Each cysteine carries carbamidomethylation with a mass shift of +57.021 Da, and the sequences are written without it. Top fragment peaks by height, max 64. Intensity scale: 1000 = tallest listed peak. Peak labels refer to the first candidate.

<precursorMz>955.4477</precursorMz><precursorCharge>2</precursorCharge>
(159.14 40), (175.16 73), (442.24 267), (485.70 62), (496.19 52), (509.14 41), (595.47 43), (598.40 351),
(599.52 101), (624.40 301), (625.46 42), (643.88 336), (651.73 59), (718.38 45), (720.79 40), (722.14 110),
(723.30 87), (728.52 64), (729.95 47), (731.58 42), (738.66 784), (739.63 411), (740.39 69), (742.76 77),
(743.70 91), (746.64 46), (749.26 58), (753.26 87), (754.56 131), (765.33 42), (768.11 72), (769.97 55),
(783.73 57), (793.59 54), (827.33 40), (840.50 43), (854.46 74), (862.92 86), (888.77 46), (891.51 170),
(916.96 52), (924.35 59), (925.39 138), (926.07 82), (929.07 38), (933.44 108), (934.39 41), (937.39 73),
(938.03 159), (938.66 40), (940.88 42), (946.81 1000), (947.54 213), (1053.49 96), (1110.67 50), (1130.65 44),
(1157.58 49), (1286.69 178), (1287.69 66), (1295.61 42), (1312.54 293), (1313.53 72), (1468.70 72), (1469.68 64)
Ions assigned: 159.14 W immonium, 175.16 y(1), 442.24 y(4), 509.14 b(4), 598.40 y(5), 599.52 y(5) 13C, 624.40 b(5), 625.46 b(5) 13C, 643.88 y(12)++, 753.26 b(6), 769.97 y(14)++, 840.50 y(8)-NH3, 862.92 y(15)++, 925.39 b(8), 946.81 p-H2O++, 1053.49 b(9), 1157.58 y(11), 1286.69 y(12), 1287.69 y(12) 13C, 1295.61 b(12)-NH3, 1312.54 b(12), 1313.53 b(12) 13C, 1468.70 b(13), 1469.68 b(13) 13C
Assignment: GQWHDETAQGSDRPVAR
Conf.: high, 99%
Modifications: none; Theoretical neutral mass: 1908.8827 Da; Share of listed intensity explained: 50%; Cleavages seen: 10 of 16; Organism: Methylorubrum extorquens; Neutral mass: 1908.881 Da; Residues the ladder does not order: G1-Q2, T7-A8, G10-D12, P14-A16

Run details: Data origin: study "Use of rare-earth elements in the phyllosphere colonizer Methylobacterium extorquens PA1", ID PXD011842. Source organism: Methylorubrum extorquens PA1. Sample details: strain: PA1; material: bacterial cells. enzyme=trypsin. Instrument and fragmentation method: Orbitrap Fusion, HCD. MS2 resolution: low (0.5 m/z tolerance).